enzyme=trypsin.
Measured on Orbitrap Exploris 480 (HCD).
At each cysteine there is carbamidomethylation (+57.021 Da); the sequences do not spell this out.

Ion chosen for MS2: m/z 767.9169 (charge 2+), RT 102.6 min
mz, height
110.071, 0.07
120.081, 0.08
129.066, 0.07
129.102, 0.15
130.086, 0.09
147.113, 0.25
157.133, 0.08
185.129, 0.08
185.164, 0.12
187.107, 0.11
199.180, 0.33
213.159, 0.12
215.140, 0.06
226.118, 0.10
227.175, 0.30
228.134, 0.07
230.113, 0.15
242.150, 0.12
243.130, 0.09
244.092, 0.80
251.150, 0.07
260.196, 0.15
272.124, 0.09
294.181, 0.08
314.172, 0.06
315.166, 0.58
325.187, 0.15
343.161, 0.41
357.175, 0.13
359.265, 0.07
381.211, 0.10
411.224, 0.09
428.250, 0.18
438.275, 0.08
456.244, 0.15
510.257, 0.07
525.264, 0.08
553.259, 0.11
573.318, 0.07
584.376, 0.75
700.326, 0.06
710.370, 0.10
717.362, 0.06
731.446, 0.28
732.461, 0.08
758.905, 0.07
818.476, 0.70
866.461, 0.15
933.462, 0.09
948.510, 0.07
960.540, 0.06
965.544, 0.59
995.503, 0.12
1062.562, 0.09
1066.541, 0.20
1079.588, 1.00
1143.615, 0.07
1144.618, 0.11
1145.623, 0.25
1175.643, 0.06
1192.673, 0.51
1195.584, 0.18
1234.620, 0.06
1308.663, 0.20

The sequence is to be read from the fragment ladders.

The neutral mass calculated from the precursor m/z 767.9169 and charge 2+ is 1533.819 Da.

For the y series, read from the C-terminus and start from water plus a proton (19.018):
y1 147.113: +128.095 = K
y2 260.196: +113.083 = L/I
y3 359.265: +99.069 = V
y5 584.376: +225.111 = perhaps P + Q (order unknown)
y6 731.446: +147.070 = F
y7 818.476: +87.030 = S
y8 965.544: +147.068 = F
y9 1079.588: +114.044 = N
y10 1192.673: +113.085 = L/I
MH+ minus the last y ion: 342.15 = a gap (residues unknown)

b series (read from the N-terminus; start 1.007, a proton):
b ion 129.066: +128.059 = perhaps Q, or A + G (order unknown)
b ion 244.092: +115.026 = D
b ion 343.161: +99.069 = V
b ion 456.244: +113.083 = L/I
b ion 717.362: +261.118 = perhaps F + N (order unknown)

The steps fix [128.059 Da]DVLNFSF[225.111 Da]VLK, where a mass stands for residues that they leave open. I and L are not distinguished.

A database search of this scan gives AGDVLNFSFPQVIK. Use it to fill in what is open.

- AG: calculated 128.059, observed 128.059
- PQ: calculated 225.111, observed 225.111
The peptide's calculated mass is 1533.819 Da.

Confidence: very strong
Fragment annotation: 1079.59 is y9; 244.09 is b3; 584.38 is y5; 818.48 is y7; 965.54 is y8; 315.17 is a4; 1192.67 is y10; 343.16 is b4; 731.45 is y6; 147.11 is y1; 428.25 is a5; 260.20 is y2; 129.10 is y1-H2O; 325.19 is internal PQV; 456.24 is b5; 213.16 is internal VL; 185.16 is internal VL-CO; 553.26 is b6-NH3; 226.12 is internal PQ; 1062.56 is y9-NH3; 272.12 is internal GDV; 130.09 is y1-NH3; 120.08 is imm. F; 129.07 is b2; 228.13 is internal LN; 359.27 is y3; 948.51 is y8-NH3; 758.91 is precursor-H2O^2+; 1175.64 is y10-NH3; 717.36 is b7; 700.33 is b7-NH3